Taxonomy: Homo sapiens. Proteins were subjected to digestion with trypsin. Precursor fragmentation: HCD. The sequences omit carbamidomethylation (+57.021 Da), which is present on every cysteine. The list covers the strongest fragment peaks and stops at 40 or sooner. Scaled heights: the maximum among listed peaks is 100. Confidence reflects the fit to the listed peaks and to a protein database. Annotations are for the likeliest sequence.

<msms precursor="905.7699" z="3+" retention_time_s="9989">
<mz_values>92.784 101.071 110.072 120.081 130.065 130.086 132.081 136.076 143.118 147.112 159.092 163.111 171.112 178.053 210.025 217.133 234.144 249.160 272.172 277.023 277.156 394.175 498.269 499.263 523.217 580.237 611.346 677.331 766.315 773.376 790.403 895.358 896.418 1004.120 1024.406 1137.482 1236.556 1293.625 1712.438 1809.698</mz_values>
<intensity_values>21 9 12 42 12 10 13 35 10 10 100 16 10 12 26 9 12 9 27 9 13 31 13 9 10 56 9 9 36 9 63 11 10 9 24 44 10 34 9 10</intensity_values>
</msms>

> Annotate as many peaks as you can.
147.112,y1 +K
234.144,y2 +S
394.175,y3 +C
523.217,y4 +E
580.237,y5 +G
766.315,y6 +W
895.358,y7 +E
1024.406,y8 +E
1137.482,y9 +I
1236.556,y10 +V
677.331,b6
790.403,b7 +I
1293.625,b12
130.086,y1-NH3
773.376,b7-NH3
120.081,F immonium
159.092,W immonium

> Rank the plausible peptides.
- KESFNAIPTFSAWVIEEWGECSK [fairly high]

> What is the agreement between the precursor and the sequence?
With a calculated m/z of 905.7635, the error comes to +7.1 ppm.